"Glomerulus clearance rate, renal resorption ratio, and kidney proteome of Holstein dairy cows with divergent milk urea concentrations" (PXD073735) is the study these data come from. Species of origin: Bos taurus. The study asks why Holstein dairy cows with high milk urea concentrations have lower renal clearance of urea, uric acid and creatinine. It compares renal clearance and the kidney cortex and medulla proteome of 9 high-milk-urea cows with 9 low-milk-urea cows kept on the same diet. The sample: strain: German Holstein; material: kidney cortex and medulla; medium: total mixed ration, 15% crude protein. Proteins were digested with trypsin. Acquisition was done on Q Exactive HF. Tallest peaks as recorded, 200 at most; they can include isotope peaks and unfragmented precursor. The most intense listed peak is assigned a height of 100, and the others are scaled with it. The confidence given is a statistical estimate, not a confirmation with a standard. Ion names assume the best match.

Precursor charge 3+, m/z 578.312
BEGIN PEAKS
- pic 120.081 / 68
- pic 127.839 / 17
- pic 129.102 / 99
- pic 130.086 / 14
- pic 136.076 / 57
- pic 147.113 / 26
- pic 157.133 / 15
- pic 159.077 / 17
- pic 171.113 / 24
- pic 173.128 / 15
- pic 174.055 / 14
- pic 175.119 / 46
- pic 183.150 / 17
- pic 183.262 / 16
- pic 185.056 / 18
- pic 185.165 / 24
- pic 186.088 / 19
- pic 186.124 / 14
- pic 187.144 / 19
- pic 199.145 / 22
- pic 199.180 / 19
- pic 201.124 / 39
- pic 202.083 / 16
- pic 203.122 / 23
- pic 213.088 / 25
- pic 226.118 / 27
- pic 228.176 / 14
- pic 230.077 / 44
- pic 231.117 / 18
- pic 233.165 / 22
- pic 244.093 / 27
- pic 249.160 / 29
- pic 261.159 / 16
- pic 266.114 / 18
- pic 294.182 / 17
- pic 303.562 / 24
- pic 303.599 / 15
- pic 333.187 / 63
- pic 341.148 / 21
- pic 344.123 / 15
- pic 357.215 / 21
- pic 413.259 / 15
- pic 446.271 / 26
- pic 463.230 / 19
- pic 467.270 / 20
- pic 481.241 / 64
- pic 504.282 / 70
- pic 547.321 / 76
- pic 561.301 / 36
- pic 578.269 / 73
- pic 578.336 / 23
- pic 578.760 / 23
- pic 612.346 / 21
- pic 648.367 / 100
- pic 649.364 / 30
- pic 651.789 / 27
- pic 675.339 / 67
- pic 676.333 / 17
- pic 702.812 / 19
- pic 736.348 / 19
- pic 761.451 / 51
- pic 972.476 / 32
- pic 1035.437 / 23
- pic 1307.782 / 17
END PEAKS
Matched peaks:
y1	175.119
y3	333.187
y4	446.271
y5	547.321
y6	648.367
y7	761.451
b3	357.215
b4	504.282
b8	972.476
internal PQD	341.148
immonium F	120.081
ID: KVEFPQDQLTTLTGR
Estimated probability: 0.99
Other contenders: none
Modifications: none; Elemental formula: C76H125N21O25; Calculated mass: 1731.9155 Da; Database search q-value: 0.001; From protein: Malate dehydrogenase, mitochondrial (MDH2, Q32LG3); Organism: Bos taurus; Termini: one end was not made by the enzyme; Order taken from the database: K1-E3, P5-Q8, T13-G14